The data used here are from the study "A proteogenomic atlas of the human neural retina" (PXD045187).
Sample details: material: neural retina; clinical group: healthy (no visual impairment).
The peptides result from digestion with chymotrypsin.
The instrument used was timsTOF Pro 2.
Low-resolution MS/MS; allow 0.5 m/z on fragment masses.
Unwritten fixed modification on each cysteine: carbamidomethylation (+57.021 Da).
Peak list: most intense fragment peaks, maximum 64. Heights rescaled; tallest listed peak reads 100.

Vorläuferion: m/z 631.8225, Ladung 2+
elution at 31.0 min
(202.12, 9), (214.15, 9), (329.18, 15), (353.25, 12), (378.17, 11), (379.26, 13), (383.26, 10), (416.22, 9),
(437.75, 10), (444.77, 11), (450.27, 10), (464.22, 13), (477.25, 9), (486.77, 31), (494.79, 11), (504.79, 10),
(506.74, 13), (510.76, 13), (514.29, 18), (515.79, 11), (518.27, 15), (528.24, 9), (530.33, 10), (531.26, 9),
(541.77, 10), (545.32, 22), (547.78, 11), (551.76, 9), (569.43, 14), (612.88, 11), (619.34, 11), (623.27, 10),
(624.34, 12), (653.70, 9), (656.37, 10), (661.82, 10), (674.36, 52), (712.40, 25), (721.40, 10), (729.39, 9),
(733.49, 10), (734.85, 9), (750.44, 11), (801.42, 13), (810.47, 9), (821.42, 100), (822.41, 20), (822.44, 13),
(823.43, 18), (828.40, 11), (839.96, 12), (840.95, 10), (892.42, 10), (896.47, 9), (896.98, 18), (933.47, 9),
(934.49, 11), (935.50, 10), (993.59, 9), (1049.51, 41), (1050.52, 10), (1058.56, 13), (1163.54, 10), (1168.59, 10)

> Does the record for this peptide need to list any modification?
No modification to report.

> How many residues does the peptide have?
The peptide has 11 residues.

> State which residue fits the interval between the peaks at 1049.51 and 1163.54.
Observed difference: 114.03. Matching residue: asparagine (N). Residue mass: 114.04.

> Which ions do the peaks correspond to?
214.15: b2
329.18: b3
545.32: y5
656.37: y6-H2O
674.36: y6
821.42: y7
822.41: y7 isotope
934.49: y8
1049.51: y9
1050.52: y9 isotope
1058.56: b9
1163.54: y10

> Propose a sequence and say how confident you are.
VNDIFERIAGE
Match confidence: almost certain

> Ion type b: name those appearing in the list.
b2, b3 and b9.